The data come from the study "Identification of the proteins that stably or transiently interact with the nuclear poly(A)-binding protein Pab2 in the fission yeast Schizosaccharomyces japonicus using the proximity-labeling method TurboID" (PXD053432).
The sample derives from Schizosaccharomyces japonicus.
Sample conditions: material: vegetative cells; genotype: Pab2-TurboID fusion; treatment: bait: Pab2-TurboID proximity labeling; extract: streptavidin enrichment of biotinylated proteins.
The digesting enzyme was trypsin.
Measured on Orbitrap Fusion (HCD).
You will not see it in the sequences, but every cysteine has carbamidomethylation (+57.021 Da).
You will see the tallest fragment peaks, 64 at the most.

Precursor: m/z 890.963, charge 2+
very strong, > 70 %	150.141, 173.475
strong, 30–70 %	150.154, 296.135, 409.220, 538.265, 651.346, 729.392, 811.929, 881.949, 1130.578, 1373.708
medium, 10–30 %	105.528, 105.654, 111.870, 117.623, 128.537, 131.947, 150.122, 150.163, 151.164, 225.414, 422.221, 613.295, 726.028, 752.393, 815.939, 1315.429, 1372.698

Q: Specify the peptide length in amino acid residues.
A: The peptide has 17 residues.

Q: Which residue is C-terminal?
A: The residue is lysine (K).

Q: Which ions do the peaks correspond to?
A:
422.221,y4
729.392,y7 +GHL
1130.578,y11
1372.698,y13 +EI
811.929,y15^2 +HI
296.135,b3 +SAH
409.220,b4 +I
538.265,b5 +E
651.346,b6 +I
752.393,b7 +T
881.949,precursor-H2O^2
1373.708,y13 M+1

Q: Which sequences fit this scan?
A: SAHIEITNSVGHLSSTK
Confidence: 99%